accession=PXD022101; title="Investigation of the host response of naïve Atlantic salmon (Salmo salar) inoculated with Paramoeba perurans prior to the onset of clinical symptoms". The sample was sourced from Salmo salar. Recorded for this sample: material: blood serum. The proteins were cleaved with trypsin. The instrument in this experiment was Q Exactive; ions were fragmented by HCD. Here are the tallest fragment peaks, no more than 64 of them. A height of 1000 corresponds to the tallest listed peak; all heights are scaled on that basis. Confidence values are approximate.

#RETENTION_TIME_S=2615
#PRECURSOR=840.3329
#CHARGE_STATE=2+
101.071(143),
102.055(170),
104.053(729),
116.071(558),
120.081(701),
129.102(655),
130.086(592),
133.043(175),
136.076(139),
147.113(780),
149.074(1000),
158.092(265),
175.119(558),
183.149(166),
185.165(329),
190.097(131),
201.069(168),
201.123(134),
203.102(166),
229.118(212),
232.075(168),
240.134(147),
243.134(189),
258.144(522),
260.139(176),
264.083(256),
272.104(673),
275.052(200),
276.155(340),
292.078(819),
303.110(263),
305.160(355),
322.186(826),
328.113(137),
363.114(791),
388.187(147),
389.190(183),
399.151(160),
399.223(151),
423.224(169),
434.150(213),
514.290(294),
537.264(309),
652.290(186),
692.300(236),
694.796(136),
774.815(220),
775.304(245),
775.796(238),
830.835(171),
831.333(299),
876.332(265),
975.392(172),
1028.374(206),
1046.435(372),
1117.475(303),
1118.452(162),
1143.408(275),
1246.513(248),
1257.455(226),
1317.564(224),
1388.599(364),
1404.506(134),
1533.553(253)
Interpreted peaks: 147.113 is y1 +K | 276.155 is y2 +E | 423.224 is y3 +F | 537.264 is y4 +N | 652.290 is y5 +D | 876.332 is y7 +SD[+21.9819] | 975.392 is y8 +V | 1046.435 is y9 +A | 1117.475 is y10 +A | 1246.513 is y11 +E | 1317.564 is y12 +A | 1388.599 is y13 +A | 694.796 is y13²⁺ | 774.815 is y14²⁺ +C[+57.0215] | 292.078 is b2 +MC[+57.0215] | 363.114 is b3 +A | 434.150 is b4 +A | 1028.374 is b10 | 1143.408 is b11 +D | 1257.455 is b12 +N | 1404.506 is b13 +F | 1533.553 is b14 +E | 129.102 is y1-H2O | 130.086 is y1-NH3 | 258.144 is y2-H2O | 264.083 is a2 | 831.333 is parent-H2O²⁺ | 232.075 is internal C[+57.0215]A | 303.110 is internal C[+57.0215]AA | 102.055 is imm. E | 104.053 is imm. M | 120.081 is imm. F | 133.043 is imm. C(cam)
Top candidate: MC[+57.0215]AAEAAVSDDNFEK plus a sodium ion in place of a proton (+21.982 Da), site not determined (high, 90%)
Protein: Albumin 2 (alb2, Q03156)
Protein's organism: Salmo salar
Measured neutral mass: 1678.651 Da